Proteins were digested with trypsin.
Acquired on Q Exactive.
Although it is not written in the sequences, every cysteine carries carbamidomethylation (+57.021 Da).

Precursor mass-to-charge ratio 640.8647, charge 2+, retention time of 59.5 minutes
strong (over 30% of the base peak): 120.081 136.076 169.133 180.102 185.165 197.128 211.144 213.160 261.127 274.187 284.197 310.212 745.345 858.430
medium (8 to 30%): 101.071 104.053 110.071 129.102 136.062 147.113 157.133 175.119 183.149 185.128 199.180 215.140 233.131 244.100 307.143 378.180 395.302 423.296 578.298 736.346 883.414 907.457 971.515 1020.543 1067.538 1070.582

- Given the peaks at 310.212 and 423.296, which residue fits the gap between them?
  gap=113.084; residue=leucine or isoleucine (L/I); residue mass=113.084

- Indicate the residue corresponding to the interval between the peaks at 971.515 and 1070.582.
  Gap: 99.067 | Match: valine (V) | Residue mass: 99.068

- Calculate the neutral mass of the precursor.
  The expression (m/z − 1.00728) × 2 evaluates to 1279.715 Da.

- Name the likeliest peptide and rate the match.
  IPVILGSPDDVR, 0.99

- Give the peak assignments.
  175.119 = y1; 274.187 = y2; 745.345 = y7; 858.430 = y8; 971.515 = y9; 1070.582 = y10; 211.144 = b2; 310.212 = b3; 423.296 = b4; 183.149 = a2; 395.302 = a4; 284.197 = internal ILG

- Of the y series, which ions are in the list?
  y1, y2, y7, y8, y9 and y10.